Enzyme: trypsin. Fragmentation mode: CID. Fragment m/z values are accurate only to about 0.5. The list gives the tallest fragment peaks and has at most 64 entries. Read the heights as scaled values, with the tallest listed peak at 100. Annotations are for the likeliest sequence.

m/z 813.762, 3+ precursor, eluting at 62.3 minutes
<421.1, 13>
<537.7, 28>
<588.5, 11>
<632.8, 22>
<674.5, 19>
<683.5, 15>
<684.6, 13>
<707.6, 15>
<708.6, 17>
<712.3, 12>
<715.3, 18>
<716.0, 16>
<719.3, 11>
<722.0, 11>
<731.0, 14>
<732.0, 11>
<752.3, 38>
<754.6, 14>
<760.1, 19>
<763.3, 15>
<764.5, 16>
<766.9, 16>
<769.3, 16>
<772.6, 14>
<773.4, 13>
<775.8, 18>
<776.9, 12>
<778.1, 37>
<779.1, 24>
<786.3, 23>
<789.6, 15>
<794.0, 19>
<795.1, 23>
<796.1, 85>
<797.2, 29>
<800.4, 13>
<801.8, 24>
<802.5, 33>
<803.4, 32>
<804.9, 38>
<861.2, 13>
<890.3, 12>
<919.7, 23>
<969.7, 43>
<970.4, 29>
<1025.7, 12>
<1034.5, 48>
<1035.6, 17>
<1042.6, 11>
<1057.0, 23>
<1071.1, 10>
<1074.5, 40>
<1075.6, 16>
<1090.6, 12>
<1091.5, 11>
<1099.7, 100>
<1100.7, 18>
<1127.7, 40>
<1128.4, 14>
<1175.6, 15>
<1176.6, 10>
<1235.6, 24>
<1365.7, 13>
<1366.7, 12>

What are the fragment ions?
588.5 y11++
632.8 b11++
674.5 y6 or b12-H2O++
683.5 b12++
715.3 b6
772.6 b7
775.8 b14++
890.3 y8
919.7 y17++
1074.5 y10
1075.6 y10 isotope
1090.6 b20++ or y20-H2O++
1099.7 y20++
1175.6 y11
1176.6 y11 isotope
1365.7 b12
1366.7 b12 isotope

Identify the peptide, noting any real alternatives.
1. LQNFVIGEHILTPSSETESPIK (99%)

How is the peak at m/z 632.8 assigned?
m/z 632.8 represents b11++, namely the first 11 residues (LQNFVIGEHIL), charge 2+.

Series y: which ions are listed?
y8, y10, y11, y17 and y20.

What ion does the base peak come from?
m/z 1099.7 is assigned as y20++, that is, the last 20 residues (NFVIGEHILTPSSETESPIK), charge 2+.

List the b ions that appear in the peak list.
b6, b7, b11, b12 and b14.